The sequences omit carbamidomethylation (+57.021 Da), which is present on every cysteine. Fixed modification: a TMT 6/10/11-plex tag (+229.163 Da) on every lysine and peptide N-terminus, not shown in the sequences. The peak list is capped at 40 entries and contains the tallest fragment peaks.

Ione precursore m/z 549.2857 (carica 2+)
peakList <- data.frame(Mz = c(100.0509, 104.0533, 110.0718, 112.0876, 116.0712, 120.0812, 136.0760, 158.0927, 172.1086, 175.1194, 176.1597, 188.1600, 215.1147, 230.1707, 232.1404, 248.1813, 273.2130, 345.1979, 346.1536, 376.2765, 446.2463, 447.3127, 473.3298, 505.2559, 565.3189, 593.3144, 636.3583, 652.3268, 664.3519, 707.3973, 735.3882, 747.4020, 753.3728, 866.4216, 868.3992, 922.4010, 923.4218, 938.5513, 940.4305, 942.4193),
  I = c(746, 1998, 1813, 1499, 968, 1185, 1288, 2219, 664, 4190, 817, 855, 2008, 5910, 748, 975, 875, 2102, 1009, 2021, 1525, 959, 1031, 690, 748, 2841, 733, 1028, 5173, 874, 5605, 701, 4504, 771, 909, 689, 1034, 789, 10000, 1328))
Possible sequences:
1. DTFAAMGR (0.99)
Mods: only the fixed ones
Theoretical neutral mass: 1096.5538 Da
Error: +2.8 ppm
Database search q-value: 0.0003
Protein's organism: Homo sapiens
Precursor neutral mass: 1096.557 Da
Order not fixed by the main ion series: none
Peak identities: 175.1194 is y1 +R, 232.1404 is y2 +G, 505.2559 is y5 +AAM, 652.3268 is y6 +F, 753.3728 is y7 +T, 345.1979 is b1 +D, 446.2463 is b2 +T, 593.3144 is b3 +F, 664.3519 is b4 +A, 735.3882 is b5 +A, 866.4216 is b6 +M, 158.0927 is y1-NH3, 215.1147 is y2-NH3, 346.1536 is y3-NH3, 565.3189 is a3, 636.3583 is a4, 707.3973 is a5, 104.0533 is immonium M, 112.0876 is immonium R-NH3, 120.0812 is immonium F, 230.1707 is intact tag

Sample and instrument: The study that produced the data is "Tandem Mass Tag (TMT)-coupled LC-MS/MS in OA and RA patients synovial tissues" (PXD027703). Sample: Homo sapiens. Sample conditions: run type: fraction series; material: synovial tissue; mixed groups: rheumatoid arthritis pools and osteoarthritis pools; extract: high pH reversed-phase peptide fraction. Digestion was done with trypsin. The instrument in this experiment was Q Exactive; ions were fragmented by HCD.